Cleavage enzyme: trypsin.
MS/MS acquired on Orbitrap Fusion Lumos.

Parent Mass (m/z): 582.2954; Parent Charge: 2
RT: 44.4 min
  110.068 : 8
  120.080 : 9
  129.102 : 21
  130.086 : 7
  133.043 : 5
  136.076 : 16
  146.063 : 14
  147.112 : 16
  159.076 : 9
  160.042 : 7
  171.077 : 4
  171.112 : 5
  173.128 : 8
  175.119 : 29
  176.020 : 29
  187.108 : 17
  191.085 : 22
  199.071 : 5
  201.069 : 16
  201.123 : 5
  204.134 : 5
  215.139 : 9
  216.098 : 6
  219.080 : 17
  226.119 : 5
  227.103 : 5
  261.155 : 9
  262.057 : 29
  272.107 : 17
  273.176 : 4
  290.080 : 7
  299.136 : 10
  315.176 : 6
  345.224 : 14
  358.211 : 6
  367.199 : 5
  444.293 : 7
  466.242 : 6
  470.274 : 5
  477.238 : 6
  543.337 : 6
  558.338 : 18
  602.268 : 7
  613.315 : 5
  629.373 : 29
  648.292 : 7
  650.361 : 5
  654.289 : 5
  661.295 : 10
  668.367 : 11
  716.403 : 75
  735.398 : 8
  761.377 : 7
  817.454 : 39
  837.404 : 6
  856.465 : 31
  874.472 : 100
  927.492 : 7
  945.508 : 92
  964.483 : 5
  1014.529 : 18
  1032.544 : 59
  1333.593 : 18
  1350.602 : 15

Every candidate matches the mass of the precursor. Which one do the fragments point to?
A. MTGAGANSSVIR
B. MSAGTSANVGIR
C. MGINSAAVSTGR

Answer: B

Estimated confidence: 99%
Annotation: y1 +R at 175.119, y3 +GI at 345.224, y4 +V at 444.293, y5 +N at 558.338, y6 +A at 629.373, y7 +S at 716.403, y8 +T at 817.454, y9 +G at 874.472, y10 +A at 945.508, y11 +S at 1032.544, b2 +MS at 219.080, y9-H2O at 856.465, y10-H2O at 927.492, y11-H2O at 1014.529, b2-H2O at 201.069, b3-H2O at 272.107, a2 at 191.085, SA internal at 159.076, GI internal at 171.112, SAG internal at 216.098